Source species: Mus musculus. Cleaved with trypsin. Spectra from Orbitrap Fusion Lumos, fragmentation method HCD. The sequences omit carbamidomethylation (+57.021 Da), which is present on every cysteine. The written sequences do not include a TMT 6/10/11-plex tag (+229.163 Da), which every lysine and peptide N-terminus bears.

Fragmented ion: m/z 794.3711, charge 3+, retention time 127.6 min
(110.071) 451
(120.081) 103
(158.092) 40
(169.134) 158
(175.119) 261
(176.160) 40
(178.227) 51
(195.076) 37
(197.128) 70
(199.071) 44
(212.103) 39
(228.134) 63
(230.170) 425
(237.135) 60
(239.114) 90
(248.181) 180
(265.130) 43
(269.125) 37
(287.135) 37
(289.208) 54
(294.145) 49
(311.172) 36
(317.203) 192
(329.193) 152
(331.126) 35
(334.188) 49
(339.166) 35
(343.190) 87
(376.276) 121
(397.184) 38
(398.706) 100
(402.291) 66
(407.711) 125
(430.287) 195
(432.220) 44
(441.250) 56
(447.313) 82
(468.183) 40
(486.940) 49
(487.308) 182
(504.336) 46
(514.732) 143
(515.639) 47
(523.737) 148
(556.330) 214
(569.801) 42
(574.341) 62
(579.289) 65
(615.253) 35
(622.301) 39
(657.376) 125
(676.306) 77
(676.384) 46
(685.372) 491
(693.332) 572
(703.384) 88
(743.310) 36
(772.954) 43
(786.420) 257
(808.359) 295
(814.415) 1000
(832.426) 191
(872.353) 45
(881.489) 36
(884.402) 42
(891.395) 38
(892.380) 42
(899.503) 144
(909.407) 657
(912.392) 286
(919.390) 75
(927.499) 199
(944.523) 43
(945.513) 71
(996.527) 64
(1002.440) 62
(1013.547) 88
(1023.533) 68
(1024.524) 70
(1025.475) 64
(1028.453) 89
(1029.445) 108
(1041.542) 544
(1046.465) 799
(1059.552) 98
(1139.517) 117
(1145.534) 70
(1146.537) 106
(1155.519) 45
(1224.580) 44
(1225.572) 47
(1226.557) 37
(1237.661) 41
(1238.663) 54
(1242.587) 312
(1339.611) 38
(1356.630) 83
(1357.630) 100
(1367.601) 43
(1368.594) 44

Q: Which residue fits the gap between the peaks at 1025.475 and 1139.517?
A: The residue mass of asparagine (N) is 114.043, which matches the gap of 114.042.

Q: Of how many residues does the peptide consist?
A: Residues: 18.

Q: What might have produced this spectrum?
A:
1) SLGS(+79.97)EEINPVHTDNFQER (0.99)

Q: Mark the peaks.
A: b6-H3PO4 814.415, y8 1046.465, y7 909.407, y5 693.332, b8-H3PO4 1041.542, b5-H3PO4 685.372, immonium H 110.071, tag ion 230.170, y10 1242.587, y6 808.359, b6 912.392, y1 175.119, b4-H3PO4 556.330, b7-H3PO4 927.499, b2 430.287, b1 317.203, b3 487.308, int(PV-CO) 169.134, y8 2+ 523.737, y8-H2O 2+ 514.732, b8 1139.517, y8-NH3 1029.445, immonium F 120.081, y11 isotope 1357.630, int(HT) 239.114, y8-H2O 1028.453, y11 1356.630, y5-NH3 676.306, int(PV) 197.128, y9 1145.534, a2 402.291, y4 579.289, b7 1025.475, int(IN) 228.134, int(VH) 237.135, b10-H3PO4 isotope 1238.663, a1 289.208, int(PVH) 334.188, y10-NH3 1225.572, y10-H2O 1224.580, y3 432.220, y7-NH3 892.380, a6 884.402, b10-H3PO4 1237.661, y1-NH3 158.092, int(HTDN) 468.183, int(NP) 212.103, y11-NH3 1339.611, y7-H2O 891.395, y2-NH3 287.135, int(NPV) 311.172, int(TDN) 331.126

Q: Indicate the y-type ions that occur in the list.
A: y1, y3, y4, y5, y6, y7, y8, y9, y10 and y11.